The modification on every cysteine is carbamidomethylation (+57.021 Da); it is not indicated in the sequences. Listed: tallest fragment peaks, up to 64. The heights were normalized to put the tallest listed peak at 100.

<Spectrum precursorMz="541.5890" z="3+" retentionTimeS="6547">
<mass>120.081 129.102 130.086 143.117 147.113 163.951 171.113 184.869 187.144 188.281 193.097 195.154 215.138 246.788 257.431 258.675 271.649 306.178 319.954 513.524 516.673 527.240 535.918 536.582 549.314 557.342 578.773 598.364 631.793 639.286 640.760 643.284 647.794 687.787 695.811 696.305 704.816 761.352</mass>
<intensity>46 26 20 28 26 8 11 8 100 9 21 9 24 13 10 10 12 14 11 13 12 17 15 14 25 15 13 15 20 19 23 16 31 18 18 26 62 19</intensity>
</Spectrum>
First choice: TLNPVFNEQFTFK and a calcium ion in place of two protons (+37.947 Da), position not fixed by the fragments, probability 40%
Measured neutral mass: 1621.745 Da
Explained peaks: immonium F (120.08) | y1-H2O (129.10) | y1-NH3 (130.09) | y1 (147.11) | a2 (187.14) | b2 (215.14) | y4++ (271.65) | precursor-NH3+++ (535.92) | y10-NH3++ (639.29) | y10++ (647.79) | y11-H2O++ (695.81) | y11-NH3++ (696.31) | y11++ (704.82) | y12++ (761.35)

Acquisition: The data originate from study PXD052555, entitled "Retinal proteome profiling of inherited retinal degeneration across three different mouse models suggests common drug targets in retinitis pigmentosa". Source organism: Mus musculus. Experimental condition: material: retina; genotype: Pde6b rd10 homozygous; health: retinitis pigmentosa model; time: postnatal day 38; setting: dark rearing to postnatal day 28, then cyclic light rearing for 9 days; sex: male. enzyme=trypsin. For these measurements the instrument was Q Exactive and fragmentation was done by HCD.